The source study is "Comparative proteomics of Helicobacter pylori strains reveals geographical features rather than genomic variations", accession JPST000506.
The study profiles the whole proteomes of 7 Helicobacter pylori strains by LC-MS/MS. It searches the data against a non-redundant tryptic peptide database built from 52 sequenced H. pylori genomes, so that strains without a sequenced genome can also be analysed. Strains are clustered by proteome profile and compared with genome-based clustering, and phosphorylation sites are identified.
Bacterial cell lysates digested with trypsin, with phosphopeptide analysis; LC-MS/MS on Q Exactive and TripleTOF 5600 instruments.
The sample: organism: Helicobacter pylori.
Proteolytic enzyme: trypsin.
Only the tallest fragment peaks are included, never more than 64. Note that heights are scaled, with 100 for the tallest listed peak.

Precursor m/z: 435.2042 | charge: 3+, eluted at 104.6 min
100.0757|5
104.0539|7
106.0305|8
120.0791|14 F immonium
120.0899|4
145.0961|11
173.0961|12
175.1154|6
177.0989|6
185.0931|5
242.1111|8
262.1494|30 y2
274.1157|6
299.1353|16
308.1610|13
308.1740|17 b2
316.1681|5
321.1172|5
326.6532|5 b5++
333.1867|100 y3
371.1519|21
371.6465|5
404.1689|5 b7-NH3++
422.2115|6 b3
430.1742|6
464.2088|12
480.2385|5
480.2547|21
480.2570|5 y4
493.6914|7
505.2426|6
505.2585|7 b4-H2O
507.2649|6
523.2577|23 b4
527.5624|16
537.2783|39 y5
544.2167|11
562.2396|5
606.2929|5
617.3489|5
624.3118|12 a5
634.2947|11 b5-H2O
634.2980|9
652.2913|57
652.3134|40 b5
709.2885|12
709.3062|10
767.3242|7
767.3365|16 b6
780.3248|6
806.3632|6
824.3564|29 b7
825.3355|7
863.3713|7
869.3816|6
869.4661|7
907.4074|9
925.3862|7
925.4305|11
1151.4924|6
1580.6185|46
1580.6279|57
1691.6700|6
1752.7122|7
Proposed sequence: (cam)-IHNTEDGFASR (possible); alternatively IH(cam)NTEDGFASR (unlikely)
Precursor neutral mass: 1302.591 Da